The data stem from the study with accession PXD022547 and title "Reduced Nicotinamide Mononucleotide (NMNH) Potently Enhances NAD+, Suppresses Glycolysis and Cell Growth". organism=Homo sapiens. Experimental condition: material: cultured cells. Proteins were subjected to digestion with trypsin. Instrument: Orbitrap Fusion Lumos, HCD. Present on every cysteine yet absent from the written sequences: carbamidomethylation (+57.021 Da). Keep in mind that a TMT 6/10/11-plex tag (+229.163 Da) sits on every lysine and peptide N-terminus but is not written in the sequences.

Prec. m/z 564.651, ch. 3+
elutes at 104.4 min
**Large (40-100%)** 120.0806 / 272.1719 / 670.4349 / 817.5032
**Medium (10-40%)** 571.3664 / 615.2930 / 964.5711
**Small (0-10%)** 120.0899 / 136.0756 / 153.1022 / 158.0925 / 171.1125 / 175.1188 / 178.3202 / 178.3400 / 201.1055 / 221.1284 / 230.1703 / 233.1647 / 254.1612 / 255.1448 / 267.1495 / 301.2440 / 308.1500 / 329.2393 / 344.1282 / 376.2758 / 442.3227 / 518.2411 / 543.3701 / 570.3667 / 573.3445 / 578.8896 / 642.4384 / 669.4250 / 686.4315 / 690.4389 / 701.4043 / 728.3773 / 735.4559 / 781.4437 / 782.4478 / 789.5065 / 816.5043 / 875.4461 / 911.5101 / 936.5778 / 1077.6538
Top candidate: VLEVFFIPMDPR
How sure: 0.99
Alternative assignments: none found
Chemical formula: C78[13C]4H127N16[15N]O19S | Matched intensity: 88% | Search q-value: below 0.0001 | Residues whose order the peaks leave open: M9-D10
Ions assigned:
272.1719 y2
817.5032 b5
120.0806 imm F
670.4349 b4
571.3664 b3
615.2930 y5
964.5711 b6
175.1188 y1
344.1282 internal-PMD
230.1703 whole tag
936.5778 a6
329.2393 b1
789.5065 a5
255.1448 y2-NH3
442.3227 b2
308.1500 y5++
875.4461 y7
642.4384 a4
728.3773 y6
543.3701 a3
254.1612 y2-H2O
1077.6538 b7
301.2440 a1
518.2411 y4
158.0925 y1-NH3